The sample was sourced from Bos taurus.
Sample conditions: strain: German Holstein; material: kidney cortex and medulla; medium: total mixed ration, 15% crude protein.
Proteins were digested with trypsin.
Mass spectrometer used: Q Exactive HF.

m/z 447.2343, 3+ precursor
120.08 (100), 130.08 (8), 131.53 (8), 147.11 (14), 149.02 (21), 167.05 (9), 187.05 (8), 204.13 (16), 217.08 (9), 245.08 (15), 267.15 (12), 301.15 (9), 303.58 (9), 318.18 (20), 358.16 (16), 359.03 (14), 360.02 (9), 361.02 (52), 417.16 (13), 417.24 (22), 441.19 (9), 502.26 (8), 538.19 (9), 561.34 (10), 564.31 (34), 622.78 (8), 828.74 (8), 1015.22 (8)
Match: TADELVFFVNGK - 99%
Error: -0.7 ppm
Explained intensity: 58%
Backbone bonds with an ion: 6 of 11
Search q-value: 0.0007
Precursor neutral mass: 1338.681 Da
Order taken from the database: T1-E4, L5-F7
Fragment assignments:
120.08 → imm F
130.08 → y1-NH3
147.11 → y1
204.13 → y2
217.08 → internal DE-CO
245.08 → internal DE
301.15 → y3-NH3
318.18 → y3
358.16 → internal DEL
417.16 → b4
417.24 → y4
564.31 → y5